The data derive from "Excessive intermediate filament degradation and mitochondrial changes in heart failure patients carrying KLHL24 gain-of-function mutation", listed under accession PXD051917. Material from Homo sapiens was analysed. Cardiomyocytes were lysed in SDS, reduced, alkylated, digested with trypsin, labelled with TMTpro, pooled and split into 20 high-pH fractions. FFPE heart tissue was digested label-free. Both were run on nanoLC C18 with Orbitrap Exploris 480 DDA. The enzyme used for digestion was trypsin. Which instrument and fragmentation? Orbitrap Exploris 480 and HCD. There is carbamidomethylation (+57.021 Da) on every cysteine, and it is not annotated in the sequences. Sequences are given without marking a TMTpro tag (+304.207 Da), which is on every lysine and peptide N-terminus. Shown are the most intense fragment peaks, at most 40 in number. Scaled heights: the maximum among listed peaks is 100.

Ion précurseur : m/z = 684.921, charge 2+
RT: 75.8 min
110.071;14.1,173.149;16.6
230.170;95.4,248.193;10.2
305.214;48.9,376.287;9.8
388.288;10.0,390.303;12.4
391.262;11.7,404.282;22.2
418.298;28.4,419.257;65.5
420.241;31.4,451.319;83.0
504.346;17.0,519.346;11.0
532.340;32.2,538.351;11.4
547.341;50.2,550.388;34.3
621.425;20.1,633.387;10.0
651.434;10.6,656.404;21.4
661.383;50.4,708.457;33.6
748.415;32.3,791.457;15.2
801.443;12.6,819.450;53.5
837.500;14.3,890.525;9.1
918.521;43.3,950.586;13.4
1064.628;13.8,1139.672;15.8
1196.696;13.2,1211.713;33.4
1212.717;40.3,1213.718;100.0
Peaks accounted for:
  451.319 y1 +K
  550.388 y2 +V
  621.425 y3 +A
  708.457 y4 +S
  837.500 y5 +E
  950.586 y6 +L
  419.257 b1 +N
  532.340 b2 +L
  661.383 b3 +E
  748.415 b4 +S
  819.450 b5 +A
  918.521 b6 +V
  801.443 b5-H2O
  391.262 a1
  504.346 a2
  633.387 a3
  791.457 a5
  890.525 a6
  305.214 tag ion
Candidates:
#1 NLESAVK	0.99
Theoretical neutral mass: 1367.8270 Da; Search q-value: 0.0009; Protein match: Nck-associated protein 1 (NCKAP1, Q9Y2A7); Taxon: Homo sapiens; Precursor neutral mass: 1367.827 Da